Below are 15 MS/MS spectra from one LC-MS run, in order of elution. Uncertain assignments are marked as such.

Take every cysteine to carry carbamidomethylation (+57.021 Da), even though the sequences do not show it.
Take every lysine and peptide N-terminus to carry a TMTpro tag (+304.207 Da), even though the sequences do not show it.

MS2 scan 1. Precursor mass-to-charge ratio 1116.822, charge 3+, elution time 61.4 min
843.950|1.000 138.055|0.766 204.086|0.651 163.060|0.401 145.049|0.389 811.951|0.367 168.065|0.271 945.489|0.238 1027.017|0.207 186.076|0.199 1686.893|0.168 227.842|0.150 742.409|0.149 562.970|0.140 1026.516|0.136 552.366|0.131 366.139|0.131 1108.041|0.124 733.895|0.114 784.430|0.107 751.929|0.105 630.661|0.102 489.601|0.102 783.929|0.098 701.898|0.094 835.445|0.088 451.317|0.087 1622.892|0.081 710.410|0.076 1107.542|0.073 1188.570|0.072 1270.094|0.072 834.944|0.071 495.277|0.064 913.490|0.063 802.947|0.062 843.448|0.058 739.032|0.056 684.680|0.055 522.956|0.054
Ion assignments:
m/z 451.317: y1
m/z 552.366: y2
m/z 138.055: HexNAc fragment oxonium
m/z 168.065: HexNAc-2H2O oxonium
m/z 186.076: HexNAc-H2O oxonium
m/z 204.086: HexNAc oxonium
m/z 366.139: HexHexNAc oxonium
m/z 495.277: Y0+++
m/z 562.970: Y1+++
m/z 630.661: Y2+++
m/z 684.680: Y3+++
m/z 742.409: Y0++
m/z 843.950: Y1++
m/z 945.489: Y2++
m/z 1026.516: Y3++
m/z 1107.542: Y4++
m/z 1188.570: Y5++
m/z 1686.893: Y1
m/z 1027.017: Y3++ 13C
m/z 1108.041: Y4++ 13C
Likeliest peptide: AASM(ox)N(HexNAc2Hex9)HTK (prob. 90%)
Modifications: oxidation on M4 and an N-glycan of composition HexNAc2Hex9 on N5; Calculated mass: 3347.4452 Da; Intensity explained: 65%; Measured neutral mass: 3347.444 Da

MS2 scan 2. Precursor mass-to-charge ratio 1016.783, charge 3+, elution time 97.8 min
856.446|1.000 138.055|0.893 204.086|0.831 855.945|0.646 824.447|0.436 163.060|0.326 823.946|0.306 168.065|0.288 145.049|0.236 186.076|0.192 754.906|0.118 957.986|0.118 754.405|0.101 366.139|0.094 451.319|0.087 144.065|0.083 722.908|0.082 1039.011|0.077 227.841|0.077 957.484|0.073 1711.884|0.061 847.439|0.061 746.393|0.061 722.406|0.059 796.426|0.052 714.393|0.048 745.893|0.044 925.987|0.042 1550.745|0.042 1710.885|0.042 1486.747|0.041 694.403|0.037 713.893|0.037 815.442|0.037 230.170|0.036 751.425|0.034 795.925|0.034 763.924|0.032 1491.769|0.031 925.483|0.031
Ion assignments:
m/z 451.319: y1
m/z 694.403: y3
m/z 138.055: HexNAc fragment oxonium
m/z 144.065: HexNAc fragment oxonium
m/z 168.065: HexNAc-2H2O oxonium
m/z 186.076: HexNAc-H2O oxonium
m/z 204.086: HexNAc oxonium
m/z 366.139: HexHexNAc oxonium
m/z 754.405: Y0++
m/z 855.945: Y1++
m/z 957.484: Y2++
m/z 1710.885: Y1
m/z 754.906: Y0++ 13C
m/z 856.446: Y1++ 13C
m/z 957.986: Y2++ 13C
m/z 1711.884: Y1 13C
Likeliest peptide: N(HexNAc2Hex7)FTM(ox)NEK (prob. 90%)
Modifications: an N-glycan of composition HexNAc2Hex7 on N1 and oxidation on M4; Calculated mass: 3047.3283 Da; Intensity explained: 67%; Measured neutral mass: 3047.327 Da

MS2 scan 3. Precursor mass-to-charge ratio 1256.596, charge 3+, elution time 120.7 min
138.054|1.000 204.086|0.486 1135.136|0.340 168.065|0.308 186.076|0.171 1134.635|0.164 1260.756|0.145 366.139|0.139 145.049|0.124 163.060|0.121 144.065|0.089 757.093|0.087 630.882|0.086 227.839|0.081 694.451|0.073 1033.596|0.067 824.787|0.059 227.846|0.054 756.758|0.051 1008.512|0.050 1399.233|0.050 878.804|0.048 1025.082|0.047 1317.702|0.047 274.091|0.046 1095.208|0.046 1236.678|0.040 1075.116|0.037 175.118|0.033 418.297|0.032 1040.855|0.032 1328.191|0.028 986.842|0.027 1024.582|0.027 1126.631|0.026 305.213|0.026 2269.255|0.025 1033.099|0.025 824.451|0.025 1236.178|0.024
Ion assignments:
m/z 175.118: y1
m/z 694.451: y3
m/z 1260.756: y9
m/z 630.882: y9++
m/z 824.451: y13++
m/z 418.297: b1
m/z 1033.596: y7-NH3
m/z 138.054: HexNAc fragment oxonium
m/z 144.065: HexNAc fragment oxonium
m/z 168.065: HexNAc-2H2O oxonium
m/z 186.076: HexNAc-H2O oxonium
m/z 204.086: HexNAc oxonium
m/z 366.139: HexHexNAc oxonium
m/z 756.758: Y1+++
m/z 1033.099: Y0++
m/z 1134.635: Y1++
m/z 1236.178: Y2++
m/z 305.213: whole tag
m/z 757.093: Y1+++ 13C
m/z 1135.136: Y1++ 13C
m/z 1236.678: Y2++ 13C
Likeliest peptide: LNGTDPIVAADSKR carrying about 1703 Da of N-glycan of unsettled composition (prob. 90%)
Measured neutral mass: 3766.766 Da

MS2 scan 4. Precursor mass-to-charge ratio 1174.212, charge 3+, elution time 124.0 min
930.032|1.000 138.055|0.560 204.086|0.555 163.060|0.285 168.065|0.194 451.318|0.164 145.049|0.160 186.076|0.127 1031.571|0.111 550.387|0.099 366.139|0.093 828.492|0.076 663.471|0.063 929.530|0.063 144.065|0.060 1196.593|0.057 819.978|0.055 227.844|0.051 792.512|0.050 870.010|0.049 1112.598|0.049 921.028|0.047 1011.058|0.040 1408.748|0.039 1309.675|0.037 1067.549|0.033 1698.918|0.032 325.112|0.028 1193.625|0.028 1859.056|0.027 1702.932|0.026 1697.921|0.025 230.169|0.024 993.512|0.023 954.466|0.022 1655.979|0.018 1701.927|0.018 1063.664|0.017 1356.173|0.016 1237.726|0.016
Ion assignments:
m/z 451.318: y1
m/z 550.387: y2
m/z 663.471: y3
m/z 792.512: y4
m/z 1063.664: y7
m/z 1237.726: y9
m/z 993.512: b7
m/z 138.055: HexNAc fragment oxonium
m/z 144.065: HexNAc fragment oxonium
m/z 168.065: HexNAc-2H2O oxonium
m/z 186.076: HexNAc-H2O oxonium
m/z 204.086: HexNAc oxonium
m/z 366.139: HexHexNAc oxonium
m/z 828.492: Y0++
m/z 930.032: Y1++
m/z 1031.571: Y2++
m/z 1112.598: Y3++
m/z 1193.625: Y4++
m/z 1655.979: Y0
m/z 1859.056: Y1
Likeliest peptide: N(HexNAc2Hex9)SSGTIELVK (prob. 90%)
Modifications: an N-glycan of composition HexNAc2Hex9 on N1; Calculated mass: 3519.6092 Da; Intensity explained: 75%; Measured neutral mass: 3519.614 Da

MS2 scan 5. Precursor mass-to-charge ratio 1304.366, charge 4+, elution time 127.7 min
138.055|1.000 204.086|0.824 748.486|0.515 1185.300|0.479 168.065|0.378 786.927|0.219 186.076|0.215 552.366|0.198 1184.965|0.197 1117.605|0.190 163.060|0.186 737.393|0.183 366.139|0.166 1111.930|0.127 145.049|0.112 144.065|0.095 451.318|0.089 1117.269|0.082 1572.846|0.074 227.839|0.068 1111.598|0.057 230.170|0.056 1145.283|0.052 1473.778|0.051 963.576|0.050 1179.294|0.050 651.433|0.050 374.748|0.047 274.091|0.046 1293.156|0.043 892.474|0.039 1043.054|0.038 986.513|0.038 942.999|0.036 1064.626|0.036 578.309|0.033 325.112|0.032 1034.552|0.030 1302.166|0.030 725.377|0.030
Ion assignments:
m/z 451.318: y1
m/z 552.366: y2
m/z 651.433: y3
m/z 748.486: y4
m/z 374.748: y4++
m/z 963.576: y6
m/z 1064.626: y7
m/z 578.309: b3
m/z 725.377: b4
m/z 1473.778: b9
m/z 737.393: b9++
m/z 1572.846: b10
m/z 786.927: b10++
m/z 892.474: b12++
m/z 942.999: b13++
m/z 986.513: b14++
m/z 1043.054: b15++
m/z 1034.552: b15-NH3++
m/z 1293.156: b20-NH3++
m/z 138.055: HexNAc fragment oxonium
m/z 144.065: HexNAc fragment oxonium
m/z 168.065: HexNAc-2H2O oxonium
m/z 186.076: HexNAc-H2O oxonium
m/z 204.086: HexNAc oxonium
m/z 366.139: HexHexNAc oxonium
m/z 1117.269: Y0+++
m/z 1184.965: Y1+++
m/z 1117.605: Y0+++ 13C
m/z 1185.300: Y1+++ 13C
Likeliest peptide: GSEFSGKGDVPNTSLNSTSQPVTK plus an N-glycan near 1865 Da; its composition is open (prob. 90%)
Measured neutral mass: 5213.435 Da

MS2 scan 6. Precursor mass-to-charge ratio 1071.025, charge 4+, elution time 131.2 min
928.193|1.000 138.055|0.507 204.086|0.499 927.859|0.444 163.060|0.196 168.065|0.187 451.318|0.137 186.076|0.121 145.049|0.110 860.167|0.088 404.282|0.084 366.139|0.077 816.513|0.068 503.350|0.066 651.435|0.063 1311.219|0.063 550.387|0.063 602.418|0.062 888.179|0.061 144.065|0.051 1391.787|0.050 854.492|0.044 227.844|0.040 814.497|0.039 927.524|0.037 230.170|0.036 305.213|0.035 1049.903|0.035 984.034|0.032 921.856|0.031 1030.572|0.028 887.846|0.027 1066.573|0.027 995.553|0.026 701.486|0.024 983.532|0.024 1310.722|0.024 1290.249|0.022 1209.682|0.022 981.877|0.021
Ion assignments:
m/z 451.318: y1
m/z 550.387: y2
m/z 651.435: y3
m/z 814.497: y4
m/z 1030.572: y6
m/z 404.282: b1
m/z 503.350: b2
m/z 602.418: b3
m/z 701.486: b4
m/z 816.513: b5
m/z 138.055: HexNAc fragment oxonium
m/z 144.065: HexNAc fragment oxonium
m/z 168.065: HexNAc-2H2O oxonium
m/z 186.076: HexNAc-H2O oxonium
m/z 204.086: HexNAc oxonium
m/z 366.139: HexHexNAc oxonium
m/z 860.167: Y0+++
m/z 927.859: Y1+++
m/z 995.553: Y2+++
m/z 305.213: whole tag
m/z 928.193: Y1+++ 13C
Likeliest peptide: VVVVDGKN(HexNAc2Hex8)ESEYTVK (prob. 90%)
Modifications: an N-glycan of composition HexNAc2Hex8 on N8; Calculated mass: 4280.0649 Da; Intensity explained: 80%; Measured neutral mass: 4280.071 Da

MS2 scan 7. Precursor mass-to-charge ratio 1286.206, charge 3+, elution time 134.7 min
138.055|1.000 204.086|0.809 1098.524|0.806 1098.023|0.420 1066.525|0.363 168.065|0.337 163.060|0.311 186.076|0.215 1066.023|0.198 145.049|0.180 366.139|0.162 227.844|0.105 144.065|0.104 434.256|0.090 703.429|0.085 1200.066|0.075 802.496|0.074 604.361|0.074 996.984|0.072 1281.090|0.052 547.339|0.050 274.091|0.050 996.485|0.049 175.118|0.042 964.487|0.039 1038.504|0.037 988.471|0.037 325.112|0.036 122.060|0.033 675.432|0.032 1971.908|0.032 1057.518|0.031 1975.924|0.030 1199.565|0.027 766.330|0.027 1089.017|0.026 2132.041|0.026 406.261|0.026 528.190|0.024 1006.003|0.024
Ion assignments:
m/z 175.118: y1
m/z 766.330: y6
m/z 434.256: b1
m/z 547.339: b2
m/z 604.361: b3
m/z 703.429: b4
m/z 802.496: b5
m/z 406.261: a1
m/z 675.432: a4
m/z 138.055: HexNAc fragment oxonium
m/z 144.065: HexNAc fragment oxonium
m/z 168.065: HexNAc-2H2O oxonium
m/z 186.076: HexNAc-H2O oxonium
m/z 204.086: HexNAc oxonium
m/z 366.139: HexHexNAc oxonium
m/z 528.190: Hex2HexNAc oxonium
m/z 996.485: Y0++
m/z 1098.023: Y1++
m/z 1199.565: Y2++
m/z 996.984: Y0++ 13C
m/z 1098.524: Y1++ 13C
m/z 1200.066: Y2++ 13C
Likeliest peptide: ELGVVM(ox)YNCSCLAR plus an N-glycan near 1865 Da; its composition is open (prob. 90%)
Measured neutral mass: 3855.596 Da

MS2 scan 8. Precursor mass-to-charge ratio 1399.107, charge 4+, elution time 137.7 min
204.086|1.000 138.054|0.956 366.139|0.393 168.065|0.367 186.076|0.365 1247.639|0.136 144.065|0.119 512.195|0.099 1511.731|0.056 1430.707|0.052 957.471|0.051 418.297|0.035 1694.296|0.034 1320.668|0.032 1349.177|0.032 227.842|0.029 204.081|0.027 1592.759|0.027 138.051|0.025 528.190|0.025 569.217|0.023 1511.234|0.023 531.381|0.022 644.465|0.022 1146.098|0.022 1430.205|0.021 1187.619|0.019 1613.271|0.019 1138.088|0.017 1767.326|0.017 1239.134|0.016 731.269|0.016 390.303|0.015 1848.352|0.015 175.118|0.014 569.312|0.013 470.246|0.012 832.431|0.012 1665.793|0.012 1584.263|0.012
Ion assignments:
m/z 175.118: y1
m/z 470.246: y4
m/z 569.312: y5
m/z 957.471: y9
m/z 418.297: b1
m/z 531.381: b2
m/z 644.465: b3
m/z 390.303: a1
m/z 138.054: HexNAc fragment oxonium
m/z 144.065: HexNAc fragment oxonium
m/z 168.065: HexNAc-2H2O oxonium
m/z 186.076: HexNAc-H2O oxonium
m/z 204.086: HexNAc oxonium
m/z 366.139: HexHexNAc oxonium
m/z 512.195: HexHexNAcFuc oxonium
m/z 528.190: Hex2HexNAc oxonium
m/z 1146.098: Y0++
m/z 1247.639: Y1++
m/z 1320.668: Y1+Fuc++
m/z 1349.177: Y2++
m/z 1430.205: Y3++
m/z 1511.234: Y4++
m/z 1430.707: Y3++ 13C
m/z 1511.731: Y4++ 13C
Likeliest peptide: ILLTCSLNDSATEVTGHR with an N-glycan of about 3301 Da, composition not settled, taking the precursor as the M+1 isotope peak (prob. 90%)
Measured neutral mass: 5592.399 Da

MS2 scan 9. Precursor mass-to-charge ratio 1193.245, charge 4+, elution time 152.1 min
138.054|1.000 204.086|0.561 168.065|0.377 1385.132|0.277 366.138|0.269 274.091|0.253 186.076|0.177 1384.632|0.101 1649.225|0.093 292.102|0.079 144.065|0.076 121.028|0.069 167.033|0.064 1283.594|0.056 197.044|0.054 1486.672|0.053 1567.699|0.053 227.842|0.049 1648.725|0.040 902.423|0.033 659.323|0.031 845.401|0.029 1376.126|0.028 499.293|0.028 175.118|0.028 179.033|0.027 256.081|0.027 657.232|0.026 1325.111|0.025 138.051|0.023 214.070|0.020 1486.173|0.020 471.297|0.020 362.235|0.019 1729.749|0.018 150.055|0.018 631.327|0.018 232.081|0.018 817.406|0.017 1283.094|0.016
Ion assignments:
m/z 175.118: y1
m/z 362.235: b1
m/z 499.293: b2
m/z 659.323: b3
m/z 845.401: b4
m/z 902.423: b5
m/z 471.297: a2
m/z 631.327: a3
m/z 817.406: a4
m/z 138.054: HexNAc fragment oxonium
m/z 144.065: HexNAc fragment oxonium
m/z 168.065: HexNAc-2H2O oxonium
m/z 186.076: HexNAc-H2O oxonium
m/z 204.086: HexNAc oxonium
m/z 274.091: NeuAc-H2O oxonium
m/z 292.102: NeuAc oxonium
m/z 366.138: HexHexNAc oxonium
m/z 657.232: HexHexNAcNeuAc oxonium
m/z 1283.094: Y0++
m/z 1384.632: Y1++
m/z 1486.173: Y2++
m/z 1385.132: Y1++ 13C
m/z 1486.672: Y2++ 13C
Likeliest peptide: GHCWGPGPTQCVN(HexNAc4Hex5NeuAc2)CSQFLR (prob. 90%)
Modifications: an N-glycan of composition HexNAc4Hex5NeuAc2 on N13; Calculated mass: 4768.9520 Da; Intensity explained: 84%; Measured neutral mass: 4768.951 Da

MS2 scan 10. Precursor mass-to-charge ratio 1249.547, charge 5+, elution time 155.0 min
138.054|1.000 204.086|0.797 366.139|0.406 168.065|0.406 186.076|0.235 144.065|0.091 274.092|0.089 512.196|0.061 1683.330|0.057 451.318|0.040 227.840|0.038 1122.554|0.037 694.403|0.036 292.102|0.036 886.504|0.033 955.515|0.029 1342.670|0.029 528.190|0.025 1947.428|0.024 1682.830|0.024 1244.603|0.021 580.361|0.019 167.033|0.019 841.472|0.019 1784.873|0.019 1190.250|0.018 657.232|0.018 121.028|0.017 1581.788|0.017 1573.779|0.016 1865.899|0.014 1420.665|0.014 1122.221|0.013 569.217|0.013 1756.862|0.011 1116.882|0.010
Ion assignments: no ion series assigned
Likeliest peptide: unidentified
Measured neutral mass: 6242.699 Da

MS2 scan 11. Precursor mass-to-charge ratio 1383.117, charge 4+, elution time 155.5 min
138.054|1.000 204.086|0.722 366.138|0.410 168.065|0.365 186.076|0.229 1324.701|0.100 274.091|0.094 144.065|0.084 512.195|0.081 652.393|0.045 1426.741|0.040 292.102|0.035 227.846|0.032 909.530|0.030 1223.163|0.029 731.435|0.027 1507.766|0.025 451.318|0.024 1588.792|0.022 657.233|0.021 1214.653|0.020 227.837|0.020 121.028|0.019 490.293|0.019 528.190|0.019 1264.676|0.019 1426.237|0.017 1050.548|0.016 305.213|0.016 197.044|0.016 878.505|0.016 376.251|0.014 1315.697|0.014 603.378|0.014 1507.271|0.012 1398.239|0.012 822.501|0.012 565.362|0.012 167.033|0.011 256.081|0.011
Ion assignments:
m/z 451.318: y1
m/z 565.362: y2
m/z 652.393: y3
m/z 822.501: y5
m/z 909.530: y6
m/z 376.251: b1
m/z 490.293: b2
m/z 603.378: b3
m/z 731.435: b4
m/z 878.505: b5
m/z 1050.548: b7
m/z 138.054: HexNAc fragment oxonium
m/z 144.065: HexNAc fragment oxonium
m/z 168.065: HexNAc-2H2O oxonium
m/z 186.076: HexNAc-H2O oxonium
m/z 204.086: HexNAc oxonium
m/z 274.091: NeuAc-H2O oxonium
m/z 292.102: NeuAc oxonium
m/z 366.138: HexHexNAc oxonium
m/z 512.195: HexHexNAcFuc oxonium
m/z 528.190: Hex2HexNAc oxonium
m/z 657.233: HexHexNAcNeuAc oxonium
m/z 1223.163: Y0++
m/z 1324.701: Y1++
m/z 1426.237: Y2++
m/z 1507.271: Y3++
m/z 305.213: whole tag
m/z 1426.741: Y2++ 13C
m/z 1507.766: Y3++ 13C
Likeliest peptide: ANIQFGDNGTTISAVSNK, glycosylated (about 3082 Da of glycan, composition uncertain), taking the precursor as the M+2 isotope peak (prob. 90%)
Measured neutral mass: 5528.439 Da

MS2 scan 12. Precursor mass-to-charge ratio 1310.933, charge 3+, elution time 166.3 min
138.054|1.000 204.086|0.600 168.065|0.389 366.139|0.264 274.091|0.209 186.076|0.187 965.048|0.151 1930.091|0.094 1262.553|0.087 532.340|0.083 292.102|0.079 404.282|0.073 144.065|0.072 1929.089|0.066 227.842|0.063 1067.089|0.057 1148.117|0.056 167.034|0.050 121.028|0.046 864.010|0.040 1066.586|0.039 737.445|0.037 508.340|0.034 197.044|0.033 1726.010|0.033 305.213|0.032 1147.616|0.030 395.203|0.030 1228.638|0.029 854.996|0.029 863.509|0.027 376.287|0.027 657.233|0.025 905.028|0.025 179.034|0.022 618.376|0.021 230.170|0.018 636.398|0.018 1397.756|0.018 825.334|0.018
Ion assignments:
m/z 508.340: y2
m/z 636.398: y3
m/z 737.445: y4
m/z 404.282: b1
m/z 532.340: b2
m/z 376.287: a1
m/z 138.054: HexNAc fragment oxonium
m/z 144.065: HexNAc fragment oxonium
m/z 168.065: HexNAc-2H2O oxonium
m/z 186.076: HexNAc-H2O oxonium
m/z 204.086: HexNAc oxonium
m/z 274.091: NeuAc-H2O oxonium
m/z 292.102: NeuAc oxonium
m/z 366.139: HexHexNAc oxonium
m/z 657.233: HexHexNAcNeuAc oxonium
m/z 863.509: Y0++
m/z 965.048: Y1++
m/z 1066.586: Y2++
m/z 1147.616: Y3++
m/z 1228.638: Y4++
m/z 1726.010: Y0
m/z 1929.089: Y1
m/z 305.213: whole tag
m/z 864.010: Y0++ 13C
m/z 1067.089: Y2++ 13C
m/z 1148.117: Y3++ 13C
m/z 1930.091: Y1 13C
Likeliest peptide: VQPFN(HexNAc4Hex5NeuAc2)VTQGK (prob. 90%)
Modifications: an N-glycan of composition HexNAc4Hex5NeuAc2 on N5; Calculated mass: 3929.7795 Da; Intensity explained: 89%; Measured neutral mass: 3929.777 Da

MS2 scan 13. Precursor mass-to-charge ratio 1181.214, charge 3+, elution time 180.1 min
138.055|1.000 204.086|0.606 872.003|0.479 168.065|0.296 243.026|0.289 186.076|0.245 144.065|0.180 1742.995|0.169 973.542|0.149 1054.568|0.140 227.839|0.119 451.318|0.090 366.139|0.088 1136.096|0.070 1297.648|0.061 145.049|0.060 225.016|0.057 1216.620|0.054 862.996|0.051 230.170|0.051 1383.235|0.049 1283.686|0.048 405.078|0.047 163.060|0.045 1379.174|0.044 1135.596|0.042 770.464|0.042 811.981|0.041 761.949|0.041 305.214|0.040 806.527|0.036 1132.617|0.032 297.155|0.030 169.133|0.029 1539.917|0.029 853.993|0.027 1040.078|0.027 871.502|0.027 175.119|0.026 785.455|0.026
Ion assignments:
m/z 451.318: y1
m/z 806.527: y4
m/z 138.055: HexNAc fragment oxonium
m/z 144.065: HexNAc fragment oxonium
m/z 168.065: HexNAc-2H2O oxonium
m/z 186.076: HexNAc-H2O oxonium
m/z 204.086: HexNAc oxonium
m/z 366.139: HexHexNAc oxonium
m/z 770.464: Y0++
m/z 872.003: Y1++
m/z 973.542: Y2++
m/z 1054.568: Y3++
m/z 1135.596: Y4++
m/z 1216.620: Y5++
m/z 1539.917: Y0
m/z 1742.995: Y1
m/z 305.214: whole tag
m/z 1136.096: Y4++ 13C
Likeliest peptide: NLSDLLEK, glycosylated (about 2002 Da of glycan, composition uncertain) (prob. 90%)
Measured neutral mass: 3540.620 Da

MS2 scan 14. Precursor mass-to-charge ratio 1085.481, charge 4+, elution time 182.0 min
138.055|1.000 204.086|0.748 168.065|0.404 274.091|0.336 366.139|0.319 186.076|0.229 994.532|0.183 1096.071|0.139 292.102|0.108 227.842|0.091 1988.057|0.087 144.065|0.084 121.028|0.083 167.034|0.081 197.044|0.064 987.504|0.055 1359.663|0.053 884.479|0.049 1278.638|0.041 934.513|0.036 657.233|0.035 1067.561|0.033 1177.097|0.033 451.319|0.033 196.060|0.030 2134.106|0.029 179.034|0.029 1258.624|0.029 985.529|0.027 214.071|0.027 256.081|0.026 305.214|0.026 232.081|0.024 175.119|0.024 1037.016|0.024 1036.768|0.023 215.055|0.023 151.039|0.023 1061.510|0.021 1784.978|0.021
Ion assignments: no ion series assigned
Likeliest peptide: unknown
Measured neutral mass: 4337.895 Da

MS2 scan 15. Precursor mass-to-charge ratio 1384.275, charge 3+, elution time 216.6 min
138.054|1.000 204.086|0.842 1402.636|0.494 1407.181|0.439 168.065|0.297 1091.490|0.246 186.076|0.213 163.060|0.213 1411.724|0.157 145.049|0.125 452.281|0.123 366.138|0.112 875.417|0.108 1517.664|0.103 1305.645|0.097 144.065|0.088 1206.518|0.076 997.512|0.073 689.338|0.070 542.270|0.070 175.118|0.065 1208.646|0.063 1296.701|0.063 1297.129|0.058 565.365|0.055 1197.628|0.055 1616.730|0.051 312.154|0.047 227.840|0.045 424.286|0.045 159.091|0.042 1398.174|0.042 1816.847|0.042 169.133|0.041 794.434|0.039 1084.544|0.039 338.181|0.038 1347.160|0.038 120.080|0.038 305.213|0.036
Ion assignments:
m/z 175.118: y1
m/z 338.181: y2
m/z 542.270: y4
m/z 689.338: y5
m/z 875.417: y6
m/z 1091.490: y8
m/z 1206.518: y9
m/z 1402.636: y11
m/z 1517.664: y12
m/z 1616.730: y13
m/z 1816.847: y15
m/z 452.281: b1
m/z 565.365: b2
m/z 794.434: b4
m/z 1208.646: b8
m/z 424.286: a1
m/z 138.054: HexNAc fragment oxonium
m/z 144.065: HexNAc fragment oxonium
m/z 168.065: HexNAc-2H2O oxonium
m/z 186.076: HexNAc-H2O oxonium
m/z 204.086: HexNAc oxonium
m/z 366.138: HexHexNAc oxonium
m/z 1305.645: Y0++
m/z 1407.181: Y1++
m/z 312.154: internal VDP
m/z 120.080: imm F
m/z 159.091: imm W
m/z 305.213: whole tag
Likeliest peptide: FLN(HexNAc2Hex7)DSIVDPVDSEWFGFYR (prob. 90%)
Modifications: an N-glycan of composition HexNAc2Hex7 on N3; Calculated mass: 4149.8048 Da; Intensity explained: 84%; Measured neutral mass: 4149.803 Da

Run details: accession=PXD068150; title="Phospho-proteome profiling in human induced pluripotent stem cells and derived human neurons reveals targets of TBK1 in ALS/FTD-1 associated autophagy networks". The origin of the sample is Homo sapiens. The sample: method: TMTpro 18-plex, Orbitrap HCD MS2. Digestion: trypsin. Fragmentation by HCD.